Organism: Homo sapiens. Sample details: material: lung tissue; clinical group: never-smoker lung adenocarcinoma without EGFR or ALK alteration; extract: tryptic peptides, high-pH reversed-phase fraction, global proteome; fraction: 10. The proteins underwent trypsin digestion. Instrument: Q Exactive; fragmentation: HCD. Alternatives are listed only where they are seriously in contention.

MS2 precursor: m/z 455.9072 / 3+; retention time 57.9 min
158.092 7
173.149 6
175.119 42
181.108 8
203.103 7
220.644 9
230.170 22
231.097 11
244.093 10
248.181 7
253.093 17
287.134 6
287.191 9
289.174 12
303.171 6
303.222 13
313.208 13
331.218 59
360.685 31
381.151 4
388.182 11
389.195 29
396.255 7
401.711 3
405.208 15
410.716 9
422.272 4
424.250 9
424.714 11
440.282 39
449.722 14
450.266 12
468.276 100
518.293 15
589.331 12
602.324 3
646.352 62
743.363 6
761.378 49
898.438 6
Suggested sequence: [TMT6plex]-THHDGAITER
Estimated probability: 0.99
Calculated monoisotopic mass: 1364.7000 Da
Backbone bonds with an ion: 8 of 9
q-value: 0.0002
Protein's organism: Homo sapiens
Precursor neutral mass: 1364.700 Da
Order taken from the database: T8-E9
Annotation:
175.119: y1
405.208: y3
518.293: y4
589.331: y5
646.352: y6
761.378: y7
898.438: y8
449.722: y8²⁺
331.218: b1
468.276: b2
303.171: b3²⁺
360.685: b4²⁺
389.195: b5²⁺
424.714: b6²⁺
158.092: y1-NH3
287.134: y2-NH3
388.182: y3-NH3
743.363: y7-H2O
450.266: b2-H2O
303.222: a1
440.282: a2
203.103: int. TE-CO
231.097: int. TE
244.093: int. DGA
253.093: int. HD
381.151: int. HDGA
230.170: intact tag